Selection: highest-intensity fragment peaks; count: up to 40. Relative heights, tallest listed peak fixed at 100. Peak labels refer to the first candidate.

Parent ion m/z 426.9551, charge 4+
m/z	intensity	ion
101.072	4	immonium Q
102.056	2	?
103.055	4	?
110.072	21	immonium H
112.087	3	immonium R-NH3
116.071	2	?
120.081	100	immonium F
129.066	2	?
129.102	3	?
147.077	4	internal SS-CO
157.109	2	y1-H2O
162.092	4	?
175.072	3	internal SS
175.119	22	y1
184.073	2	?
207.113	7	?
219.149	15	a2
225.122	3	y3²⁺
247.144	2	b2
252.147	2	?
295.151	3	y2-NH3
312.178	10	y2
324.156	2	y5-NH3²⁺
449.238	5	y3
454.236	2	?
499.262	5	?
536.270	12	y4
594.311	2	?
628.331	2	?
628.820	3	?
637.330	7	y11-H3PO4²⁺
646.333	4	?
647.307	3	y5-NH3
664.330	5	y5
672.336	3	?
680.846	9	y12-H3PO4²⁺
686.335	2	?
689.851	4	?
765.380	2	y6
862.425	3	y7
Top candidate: VFSSVRS[+79.9663]PTQSHHR
Chance of being right: 0.50
Alternatives: VFS[+79.9663]SVRSPTQSHHR, probability 0.25; VFSS[+79.9663]VRSPTQSHHR, probability 0.20
Positional isomers that this scan does not fully resolve.
Taxon: Neurospora crassa
Measured neutral mass: 1703.791 Da

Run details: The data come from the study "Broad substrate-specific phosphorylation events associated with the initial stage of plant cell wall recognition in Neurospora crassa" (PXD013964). Species sampled: Neurospora crassa. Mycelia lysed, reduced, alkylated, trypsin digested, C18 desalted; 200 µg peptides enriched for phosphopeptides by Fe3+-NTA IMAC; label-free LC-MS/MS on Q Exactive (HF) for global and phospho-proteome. The sample was digested using trypsin.